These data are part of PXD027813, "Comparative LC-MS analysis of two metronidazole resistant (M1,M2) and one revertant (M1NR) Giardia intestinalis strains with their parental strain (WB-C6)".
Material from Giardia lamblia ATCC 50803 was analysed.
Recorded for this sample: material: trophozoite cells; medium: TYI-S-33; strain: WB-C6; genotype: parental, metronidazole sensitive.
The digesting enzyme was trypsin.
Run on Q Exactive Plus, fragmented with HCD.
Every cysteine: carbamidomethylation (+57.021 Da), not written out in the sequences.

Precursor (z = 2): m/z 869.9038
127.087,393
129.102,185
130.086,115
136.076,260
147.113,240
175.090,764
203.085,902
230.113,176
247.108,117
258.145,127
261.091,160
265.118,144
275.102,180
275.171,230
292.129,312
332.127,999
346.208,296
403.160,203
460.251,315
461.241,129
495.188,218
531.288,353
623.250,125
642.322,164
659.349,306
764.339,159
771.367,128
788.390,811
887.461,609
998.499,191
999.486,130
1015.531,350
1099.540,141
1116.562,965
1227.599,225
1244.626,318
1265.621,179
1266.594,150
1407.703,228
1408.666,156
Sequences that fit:
1. AMEYQTQVEQANAQK [99%]
Formula: C72H115N21O27S
Theoretical neutral mass: 1737.7992 Da
Bond coverage: 12 of 14
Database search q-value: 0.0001
Precursor neutral mass: 1737.793 Da
Matched peaks:
| m/z | ion |
|---|---|
| 147.113 | y1 |
| 275.171 | y2 |
| 346.208 | y3 |
| 460.251 | y4 |
| 531.288 | y5 |
| 659.349 | y6 |
| 788.390 | y7 |
| 887.461 | y8 |
| 1116.562 | y10 |
| 1244.626 | y11 |
| 203.085 | b2 |
| 332.127 | b3 |
| 495.188 | b4 |
| 623.250 | b5 |
| 129.102 | y1-H2O |
| 130.086 | y1-NH3 |
| 258.145 | y2-NH3 |
| 642.322 | y6-NH3 |
| 771.367 | y7-NH3 |
| 998.499 | y9-NH3 |
| 1099.540 | y10-NH3 |
| 1227.599 | y11-NH3 |
| 175.090 | a2 |
| 230.113 | int QT |
| 261.091 | int ME |
| 292.129 | int YQ |
| 136.076 | imm(Y) |